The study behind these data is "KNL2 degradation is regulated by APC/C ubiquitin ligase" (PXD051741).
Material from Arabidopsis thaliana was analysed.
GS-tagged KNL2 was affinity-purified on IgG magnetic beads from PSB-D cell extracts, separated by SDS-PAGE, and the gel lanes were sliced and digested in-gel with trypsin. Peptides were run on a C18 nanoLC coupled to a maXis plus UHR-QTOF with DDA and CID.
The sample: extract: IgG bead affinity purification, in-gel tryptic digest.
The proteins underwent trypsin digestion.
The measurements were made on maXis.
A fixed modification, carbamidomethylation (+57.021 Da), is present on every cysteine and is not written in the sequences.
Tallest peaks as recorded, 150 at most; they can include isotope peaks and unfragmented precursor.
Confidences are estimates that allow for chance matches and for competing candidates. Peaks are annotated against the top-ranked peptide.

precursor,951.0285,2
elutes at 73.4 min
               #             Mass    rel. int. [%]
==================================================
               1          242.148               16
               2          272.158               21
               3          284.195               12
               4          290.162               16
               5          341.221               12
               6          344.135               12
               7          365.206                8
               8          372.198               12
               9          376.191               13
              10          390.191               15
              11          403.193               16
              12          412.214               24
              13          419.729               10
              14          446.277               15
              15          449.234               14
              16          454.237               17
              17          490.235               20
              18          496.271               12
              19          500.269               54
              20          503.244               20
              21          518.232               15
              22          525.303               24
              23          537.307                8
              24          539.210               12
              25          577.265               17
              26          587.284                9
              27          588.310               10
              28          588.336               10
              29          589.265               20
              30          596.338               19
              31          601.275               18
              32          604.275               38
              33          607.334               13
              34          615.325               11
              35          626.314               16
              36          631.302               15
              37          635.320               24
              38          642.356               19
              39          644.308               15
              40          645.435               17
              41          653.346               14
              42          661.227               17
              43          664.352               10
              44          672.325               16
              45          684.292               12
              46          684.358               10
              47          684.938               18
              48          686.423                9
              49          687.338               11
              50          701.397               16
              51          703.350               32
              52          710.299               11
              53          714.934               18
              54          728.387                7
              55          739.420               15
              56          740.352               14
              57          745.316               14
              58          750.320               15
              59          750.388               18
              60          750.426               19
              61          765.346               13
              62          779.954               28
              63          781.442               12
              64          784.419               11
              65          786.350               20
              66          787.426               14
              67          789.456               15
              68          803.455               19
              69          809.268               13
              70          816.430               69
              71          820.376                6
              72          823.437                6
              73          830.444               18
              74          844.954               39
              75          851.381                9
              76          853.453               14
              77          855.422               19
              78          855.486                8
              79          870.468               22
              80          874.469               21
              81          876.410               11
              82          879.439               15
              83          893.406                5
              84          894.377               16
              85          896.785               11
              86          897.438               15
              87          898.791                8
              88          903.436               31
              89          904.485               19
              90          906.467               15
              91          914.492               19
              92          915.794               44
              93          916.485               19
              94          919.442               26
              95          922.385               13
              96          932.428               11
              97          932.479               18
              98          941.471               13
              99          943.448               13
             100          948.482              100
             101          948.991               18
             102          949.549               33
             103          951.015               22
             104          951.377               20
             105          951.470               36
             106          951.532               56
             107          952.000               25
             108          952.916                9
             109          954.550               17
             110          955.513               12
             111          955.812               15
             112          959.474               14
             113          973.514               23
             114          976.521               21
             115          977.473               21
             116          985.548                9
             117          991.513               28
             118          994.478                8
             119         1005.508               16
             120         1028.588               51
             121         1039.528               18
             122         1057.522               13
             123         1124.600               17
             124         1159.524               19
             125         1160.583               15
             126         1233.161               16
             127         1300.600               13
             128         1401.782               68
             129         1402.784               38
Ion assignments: 376.191: y3 +SNR | 490.235: y4 +N | 604.275: y5 +N | 703.350: y6 +V | 816.430: y7 +L | 1028.588: y9 +LV | 596.338: y10++ +Y | 1401.782: y12 +PL | 701.397: y12++ | 272.158: b3 +LSA | 500.269: b5 +LD | 750.388: y13-NH3++ | 1402.784: y12 isotope
Shortlist:
1. LSALDPLYLVLVNNSNR [near certain, 99%]
PTMs: none
Elemental formula: C85H141N23O26
Precursor error: +0.3 ppm
Explained intensity: 19%
Cleavages seen: 9 of 16
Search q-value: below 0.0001
From protein: Transmembrane protein (C24_LOCUS2328, A0A5S9VK22)
Residues: 225-241
Species: Arabidopsis thaliana
Neutral mass: 1900.042 Da
Residues whose order the peaks leave open: L1-A3, L4-D5, P6-L7, L9-V10, S15-R17